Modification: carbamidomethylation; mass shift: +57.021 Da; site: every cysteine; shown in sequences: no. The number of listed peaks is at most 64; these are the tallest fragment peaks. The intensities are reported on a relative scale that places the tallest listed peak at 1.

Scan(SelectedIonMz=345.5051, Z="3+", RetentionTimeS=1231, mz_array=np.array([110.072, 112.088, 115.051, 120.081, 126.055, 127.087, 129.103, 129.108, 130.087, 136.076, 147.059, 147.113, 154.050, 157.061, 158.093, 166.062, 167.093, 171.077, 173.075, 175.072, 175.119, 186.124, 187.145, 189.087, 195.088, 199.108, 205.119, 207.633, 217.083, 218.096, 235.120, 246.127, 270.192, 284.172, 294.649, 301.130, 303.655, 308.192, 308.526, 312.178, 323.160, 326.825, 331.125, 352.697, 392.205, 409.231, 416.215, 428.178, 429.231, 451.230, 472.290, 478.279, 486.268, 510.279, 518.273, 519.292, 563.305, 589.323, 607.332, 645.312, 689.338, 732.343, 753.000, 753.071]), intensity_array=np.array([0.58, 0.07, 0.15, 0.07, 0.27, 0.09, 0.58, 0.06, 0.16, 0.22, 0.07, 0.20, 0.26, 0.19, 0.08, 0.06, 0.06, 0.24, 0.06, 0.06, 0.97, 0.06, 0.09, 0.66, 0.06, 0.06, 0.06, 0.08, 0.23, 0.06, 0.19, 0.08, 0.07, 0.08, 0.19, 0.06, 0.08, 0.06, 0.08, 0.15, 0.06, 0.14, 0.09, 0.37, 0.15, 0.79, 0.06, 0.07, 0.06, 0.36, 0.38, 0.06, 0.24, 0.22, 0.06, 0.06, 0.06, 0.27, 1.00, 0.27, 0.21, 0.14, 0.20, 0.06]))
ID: SEGGPPTPHR (firm)
Mods: none
Molecular formula: C43H67N15O15
Precursor error: -0.6 ppm
Bond coverage: 7 of 9
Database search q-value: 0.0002
From protein: Palmitoyltransferase ZDHHC8 (ZDHHC8, Q9ULC8)
Position in protein: 453-462
Order not fixed by the main ion series: S1-E2
Fragment matches: 110.072 imm(H), 112.088 imm(R-NH3), 115.051 int(GG), 158.093 y1-NH3, 175.119 y1, 189.087 a2, 199.108 int(PT), 205.119 y3^2, 217.083 b2, 235.120 int(PH), 312.178 y2, 331.125 b4, 352.697 y6^2, 392.205 y3-NH3, 409.231 y3, 428.178 b5, 510.279 y4, 589.323 y5-H2O, 607.332 y5

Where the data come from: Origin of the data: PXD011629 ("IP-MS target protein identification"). Sample conditions: material: SDS-PAGE gel band of immunoprecipitate; treatment: immunoprecipitation with monoclonal antibody; extract: antibody pull-down, in-gel digest. Proteolysis was carried out with trypsin. Fragmented using HCD.